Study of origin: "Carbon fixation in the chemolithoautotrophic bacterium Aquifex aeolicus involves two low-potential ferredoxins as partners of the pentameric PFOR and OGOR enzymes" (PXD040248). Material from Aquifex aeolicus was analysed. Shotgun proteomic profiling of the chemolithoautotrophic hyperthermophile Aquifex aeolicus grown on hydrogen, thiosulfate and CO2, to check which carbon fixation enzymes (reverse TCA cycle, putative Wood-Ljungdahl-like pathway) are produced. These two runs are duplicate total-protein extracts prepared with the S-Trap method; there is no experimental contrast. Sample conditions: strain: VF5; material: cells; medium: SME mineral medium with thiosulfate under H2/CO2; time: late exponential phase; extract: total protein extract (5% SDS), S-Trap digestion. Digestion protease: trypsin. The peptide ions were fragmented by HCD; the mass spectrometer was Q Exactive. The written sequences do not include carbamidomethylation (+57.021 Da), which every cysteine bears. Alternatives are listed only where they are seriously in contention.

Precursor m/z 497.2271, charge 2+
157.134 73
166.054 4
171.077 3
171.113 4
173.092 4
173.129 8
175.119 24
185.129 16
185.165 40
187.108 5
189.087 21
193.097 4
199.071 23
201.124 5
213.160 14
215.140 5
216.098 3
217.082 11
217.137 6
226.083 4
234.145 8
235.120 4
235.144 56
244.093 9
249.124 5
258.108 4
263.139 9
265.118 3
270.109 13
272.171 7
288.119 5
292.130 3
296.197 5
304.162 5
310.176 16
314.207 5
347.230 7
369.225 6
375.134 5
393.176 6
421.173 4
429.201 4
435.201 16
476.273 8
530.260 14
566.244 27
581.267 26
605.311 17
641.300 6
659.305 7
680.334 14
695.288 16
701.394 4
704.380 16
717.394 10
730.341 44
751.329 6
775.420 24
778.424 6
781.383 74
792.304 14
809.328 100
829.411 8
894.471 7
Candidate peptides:
* AINEMMER	99%
Molecular formula: C39H68N12O14S2
Theoretical neutral mass: 992.4419 Da
Mass error: -2.3 ppm
Share of listed intensity explained: 32%
Bonds covered: 6 of 7
From protein: nicotinamidase (pncA, O67117)
Position in protein: 176-183
Species: Aquifex aeolicus
Order taken from the database: A1-I2
Marked peaks: 809.328 y6, 157.134 a2, 566.244 y4, 175.119 y1, 185.129 b2, 695.288 y5, 435.201 y3, 792.304 y6-NH3, 304.162 y2, 375.134 int(NEM)
Another precursor seems to contribute: DTAVEELSK [z=2] - 217.082 b2, 234.145 y2, 288.119 b3, 347.230 y3, 476.273 y4, 605.311 y5, 704.380 y6, 775.420 y7